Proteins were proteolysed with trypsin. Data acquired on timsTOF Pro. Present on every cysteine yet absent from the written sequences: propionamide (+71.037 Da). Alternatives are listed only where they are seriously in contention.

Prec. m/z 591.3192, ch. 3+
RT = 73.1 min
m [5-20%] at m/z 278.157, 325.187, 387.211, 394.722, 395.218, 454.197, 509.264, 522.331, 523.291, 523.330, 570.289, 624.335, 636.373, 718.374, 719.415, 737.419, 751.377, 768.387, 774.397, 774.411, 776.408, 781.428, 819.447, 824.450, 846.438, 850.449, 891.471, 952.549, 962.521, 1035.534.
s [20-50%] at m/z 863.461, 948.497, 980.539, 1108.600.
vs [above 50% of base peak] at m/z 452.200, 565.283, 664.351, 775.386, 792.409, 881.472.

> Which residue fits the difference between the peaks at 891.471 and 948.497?
The distance between the peaks is 57.026, which fits the residue mass of glycine (G), 57.021.

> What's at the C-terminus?
It is lysine (K).

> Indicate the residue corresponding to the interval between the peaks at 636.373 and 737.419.
With a residue mass of 101.048, threonine (T) matches the gap of 101.046.

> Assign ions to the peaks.
m/z 452.200: y3+
m/z 565.283: y4+
m/z 664.351: y5+
m/z 792.409: y6+
m/z 891.471: y7+
m/z 948.497: y8+
m/z 1035.534: y9+
m/z 522.331: b5+
m/z 636.373: b6+
m/z 737.419: b7+
m/z 824.450: b8+
m/z 881.472: b9+
m/z 980.539: b10+
m/z 1108.600: b11+
m/z 775.386: y6-NH3+
m/z 509.264: y9-H2O++
m/z 719.415: b7-H2O+
m/z 863.461: b9-H2O+
m/z 952.549: a10+
m/z 325.187: int PLN
m/z 523.291: int PTPLN
m/z 570.289: int PLNTSG
m/z 624.335: int PTPLNT

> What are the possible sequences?
IPTPLNTSGVQVICMK (95%)

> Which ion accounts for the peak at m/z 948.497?
Peak m/z 948.497 -> y8+: the last 8 residues (GVQVICMK), charge 1+.

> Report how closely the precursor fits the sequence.
Using the theoretical m/z of 591.3197, one obtains an error of -0.8 ppm.

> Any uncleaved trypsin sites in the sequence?
None present.